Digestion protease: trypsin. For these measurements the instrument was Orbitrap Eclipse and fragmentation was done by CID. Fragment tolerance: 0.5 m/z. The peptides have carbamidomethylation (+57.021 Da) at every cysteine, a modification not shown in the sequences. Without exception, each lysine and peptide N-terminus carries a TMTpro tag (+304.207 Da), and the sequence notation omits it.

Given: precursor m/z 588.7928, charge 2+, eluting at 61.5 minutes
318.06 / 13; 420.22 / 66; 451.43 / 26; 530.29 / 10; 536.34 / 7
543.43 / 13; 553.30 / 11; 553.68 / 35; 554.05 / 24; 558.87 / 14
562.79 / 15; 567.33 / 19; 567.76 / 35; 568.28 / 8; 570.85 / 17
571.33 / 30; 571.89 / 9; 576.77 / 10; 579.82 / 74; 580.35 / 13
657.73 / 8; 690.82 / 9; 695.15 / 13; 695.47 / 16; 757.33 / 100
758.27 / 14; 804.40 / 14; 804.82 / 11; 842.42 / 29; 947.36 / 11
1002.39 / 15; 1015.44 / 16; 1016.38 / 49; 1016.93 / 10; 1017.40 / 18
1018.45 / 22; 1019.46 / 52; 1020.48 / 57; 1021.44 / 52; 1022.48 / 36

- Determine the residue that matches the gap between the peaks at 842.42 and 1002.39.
  Between the peaks lies a gap of 159.97, matching cysteine (C) with carbamidomethylation, for which the residue mass is 160.03.

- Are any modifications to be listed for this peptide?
  No modification to report.

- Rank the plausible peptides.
  DGFAFCR [99%]

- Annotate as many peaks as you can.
  553.30: y4, 757.33: y6, 420.22: b1, 695.47: b4, 842.42: b5, 1002.39: b6, 318.06: y2-NH3, 536.34: y4-NH3, 579.82: prec-H2O++, 758.27: y6 M+1